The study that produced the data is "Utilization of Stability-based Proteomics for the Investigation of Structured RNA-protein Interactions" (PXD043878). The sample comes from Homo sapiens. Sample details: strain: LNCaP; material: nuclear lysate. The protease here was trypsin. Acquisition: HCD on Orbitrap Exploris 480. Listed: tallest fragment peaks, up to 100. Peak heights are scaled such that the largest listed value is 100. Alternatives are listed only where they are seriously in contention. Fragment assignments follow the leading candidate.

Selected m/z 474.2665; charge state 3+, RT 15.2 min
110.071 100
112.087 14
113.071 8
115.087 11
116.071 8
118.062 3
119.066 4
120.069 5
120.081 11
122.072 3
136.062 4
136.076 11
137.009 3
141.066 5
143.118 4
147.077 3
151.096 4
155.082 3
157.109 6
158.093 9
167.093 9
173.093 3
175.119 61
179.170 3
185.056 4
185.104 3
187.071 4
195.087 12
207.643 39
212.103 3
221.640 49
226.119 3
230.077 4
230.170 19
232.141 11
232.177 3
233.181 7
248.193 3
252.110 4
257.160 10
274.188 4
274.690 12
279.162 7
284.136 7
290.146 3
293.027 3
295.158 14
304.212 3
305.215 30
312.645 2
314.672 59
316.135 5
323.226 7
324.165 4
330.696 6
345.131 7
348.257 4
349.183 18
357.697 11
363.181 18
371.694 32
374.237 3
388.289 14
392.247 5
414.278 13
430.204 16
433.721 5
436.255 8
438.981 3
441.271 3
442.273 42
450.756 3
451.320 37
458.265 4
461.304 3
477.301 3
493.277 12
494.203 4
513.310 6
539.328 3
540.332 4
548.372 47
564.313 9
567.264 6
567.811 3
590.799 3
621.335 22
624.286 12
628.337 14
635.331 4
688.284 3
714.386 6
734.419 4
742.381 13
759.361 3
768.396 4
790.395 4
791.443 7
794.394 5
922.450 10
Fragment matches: {"y1 +K(+304.21)": 451.320, "y2 +P": 548.372, "y2^2": 274.690, "b1 +(+304.21)-H": 442.273, "b1^2": 221.640, "b2 +A": 513.310, "b2^2": 257.160, "b3 +D": 628.337, "b3^2": 314.672, "b4 +N": 742.381, "b4^2": 371.694, "b4-NH3^2": 363.181, "a1": 414.278, "a4": 714.386, "internal AD": 187.071, "internal DN": 230.077, "imm. H": 110.071, "cleaved tag": 305.215}
Interpretation: (+304.21)-HADNMPK(+304.21)
Estimated probability: 99%
Modified residues: a TMTpro tag on the N-terminus and a TMTpro tag on K7
Mass error: -0.9 ppm
Matched intensity: 45%
Backbone bonds with an ion: 6 of 6
Source protein: Nck-associated protein 1 (NCKAP1, Q9Y2A7)
Protein positions: 388-394
Species: Homo sapiens
Observed mass: 1419.778 Da
Residues the ladder does not order: none